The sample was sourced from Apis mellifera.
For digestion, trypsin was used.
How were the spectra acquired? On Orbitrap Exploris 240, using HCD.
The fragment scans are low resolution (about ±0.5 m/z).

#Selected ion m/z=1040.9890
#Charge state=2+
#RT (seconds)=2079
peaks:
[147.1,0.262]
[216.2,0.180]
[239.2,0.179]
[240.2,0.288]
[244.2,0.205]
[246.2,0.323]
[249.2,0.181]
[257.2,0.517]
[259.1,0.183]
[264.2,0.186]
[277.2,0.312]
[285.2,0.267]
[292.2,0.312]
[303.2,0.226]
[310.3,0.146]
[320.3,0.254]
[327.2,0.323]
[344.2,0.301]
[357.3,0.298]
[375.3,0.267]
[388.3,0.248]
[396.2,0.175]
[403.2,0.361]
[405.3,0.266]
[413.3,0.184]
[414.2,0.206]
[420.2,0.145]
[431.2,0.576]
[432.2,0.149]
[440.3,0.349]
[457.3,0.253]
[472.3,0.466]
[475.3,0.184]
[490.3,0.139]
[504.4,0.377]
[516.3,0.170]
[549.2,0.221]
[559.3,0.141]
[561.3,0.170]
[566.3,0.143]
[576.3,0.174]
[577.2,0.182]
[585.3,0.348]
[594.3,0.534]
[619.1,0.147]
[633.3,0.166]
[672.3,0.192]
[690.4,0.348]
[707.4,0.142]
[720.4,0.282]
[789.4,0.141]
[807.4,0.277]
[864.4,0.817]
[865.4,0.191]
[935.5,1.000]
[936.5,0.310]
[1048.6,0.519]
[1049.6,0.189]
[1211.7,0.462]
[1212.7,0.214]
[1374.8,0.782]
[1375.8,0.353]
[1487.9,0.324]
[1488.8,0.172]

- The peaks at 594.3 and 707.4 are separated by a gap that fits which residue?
  Spacing 113.1 -> leucine or isoleucine (L/I), residue mass 113.1.

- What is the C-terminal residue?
  Residue: lysine (K).

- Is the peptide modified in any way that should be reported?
  Negative.

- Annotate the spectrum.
  147.1: a2 or y1 | 246.2: y2 | 285.2: b3-18 | 303.2: b3 | 357.3: y3-18 | 375.3: y3 | 413.3: b4-18 | 414.2: b4-17 | 431.2: b4 | 432.2: b4 isotope | 504.4: y4 | 566.3: a5 | 576.3: b5-18 | 577.2: b5-17 | 594.3: b5 | 633.3: y5 | 690.4: b6-17 | 707.4: b6 | 720.4: y6 | 789.4: y7-18 | 807.4: y7 | 864.4: y8 | 865.4: y8 isotope | 935.5: y9 | 936.5: y9 isotope | 1048.6: y10 | 1049.6: y10 isotope | 1211.7: y11 | 1212.7: y11 isotope | 1374.8: y12 | 1375.8: y12 isotope | 1487.9: y13 | 1488.8: y13 isotope

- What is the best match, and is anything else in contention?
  {"SSQQYIYYIAGSSEEEVK": "99%"}

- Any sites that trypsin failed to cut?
  It has none.

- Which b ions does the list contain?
  b3, b4, b5 and b6.

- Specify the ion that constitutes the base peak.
  m/z 935.5 represents y9, namely the last 9 residues (AGSSEEEVK), charge 1+.

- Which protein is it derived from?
  Heat shock protein 83 (412150, A0A7M7R608), residues 538 to 555.